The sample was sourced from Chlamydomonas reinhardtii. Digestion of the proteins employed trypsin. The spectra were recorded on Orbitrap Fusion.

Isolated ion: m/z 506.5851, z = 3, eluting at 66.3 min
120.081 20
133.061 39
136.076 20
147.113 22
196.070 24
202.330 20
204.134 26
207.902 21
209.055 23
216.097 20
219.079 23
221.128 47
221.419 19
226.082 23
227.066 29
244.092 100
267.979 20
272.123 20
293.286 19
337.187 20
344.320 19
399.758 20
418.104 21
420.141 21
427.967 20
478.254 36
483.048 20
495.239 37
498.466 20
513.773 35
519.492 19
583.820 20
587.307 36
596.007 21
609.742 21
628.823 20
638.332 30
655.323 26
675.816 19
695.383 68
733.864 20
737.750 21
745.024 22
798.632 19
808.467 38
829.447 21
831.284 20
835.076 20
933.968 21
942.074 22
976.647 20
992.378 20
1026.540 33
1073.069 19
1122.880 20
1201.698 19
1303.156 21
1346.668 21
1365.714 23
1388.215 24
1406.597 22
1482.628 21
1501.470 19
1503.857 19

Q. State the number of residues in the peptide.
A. Length: 14 residues.

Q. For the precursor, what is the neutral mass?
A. The calculation (m/z − 1.00728) × 3 returns 1516.733 Da.

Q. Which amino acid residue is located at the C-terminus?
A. Lysine, written K.

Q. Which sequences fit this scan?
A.
#1 DQTFAM[Oxidation]LGPHSIGK	99%

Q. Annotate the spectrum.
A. [(147.113, "y1"), (204.134, "y2"), (695.383, "y7"), (808.467, "y8"), (478.254, "y9^2"), (1026.540, "y10"), (513.773, "y10^2"), (587.307, "y11^2"), (244.092, "b2"), (628.823, "y12-18^2"), (226.082, "b2-18"), (227.066, "b2-17"), (216.097, "a2"), (120.081, "immonium F")]

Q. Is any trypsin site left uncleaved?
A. No missed cleavages.